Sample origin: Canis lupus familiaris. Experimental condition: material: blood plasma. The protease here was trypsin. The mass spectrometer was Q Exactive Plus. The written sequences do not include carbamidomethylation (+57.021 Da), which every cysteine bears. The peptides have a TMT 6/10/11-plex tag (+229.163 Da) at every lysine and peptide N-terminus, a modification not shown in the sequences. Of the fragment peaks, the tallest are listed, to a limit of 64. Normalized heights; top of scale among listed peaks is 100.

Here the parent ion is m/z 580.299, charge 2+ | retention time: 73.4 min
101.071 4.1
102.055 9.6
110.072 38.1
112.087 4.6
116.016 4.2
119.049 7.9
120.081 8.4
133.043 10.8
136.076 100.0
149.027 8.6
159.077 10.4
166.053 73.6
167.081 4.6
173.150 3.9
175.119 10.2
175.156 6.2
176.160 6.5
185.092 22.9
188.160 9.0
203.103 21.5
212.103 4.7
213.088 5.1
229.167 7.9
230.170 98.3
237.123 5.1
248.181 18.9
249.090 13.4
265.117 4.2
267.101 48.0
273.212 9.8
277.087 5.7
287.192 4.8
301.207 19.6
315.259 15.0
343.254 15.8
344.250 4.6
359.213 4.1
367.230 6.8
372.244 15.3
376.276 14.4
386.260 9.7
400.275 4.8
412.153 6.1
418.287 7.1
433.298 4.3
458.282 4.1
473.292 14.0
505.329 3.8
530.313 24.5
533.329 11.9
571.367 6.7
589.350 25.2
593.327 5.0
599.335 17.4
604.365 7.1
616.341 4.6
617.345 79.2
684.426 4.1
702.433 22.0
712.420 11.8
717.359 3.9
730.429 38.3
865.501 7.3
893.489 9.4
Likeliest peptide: AATGSLYTM[Oxidation] [0.99]
PTMs: oxidation on M9
Bonds covered: 8 of 8
Precursor neutral mass: 1158.583 Da
Cleavage: one end was not made by the enzyme
Assigned peaks:
166.053 → y1
267.101 → y2
301.207 → b1
372.244 → b2
473.292 → b3
530.313 → b4
617.345 → b5
730.429 → b6
893.489 → b7
102.055 → y1-CH4SO
203.103 → y2-CH4SO
249.090 → y2-H2O
412.153 → y3-H2O
599.335 → b5-H2O
712.420 → b6-H2O
273.212 → a1
344.250 → a2
589.350 → a5
702.433 → a6
865.501 → a7
159.077 → int TG
237.123 → int YT-CO
265.117 → int YT
136.076 → imm. Y
230.170 → tag ion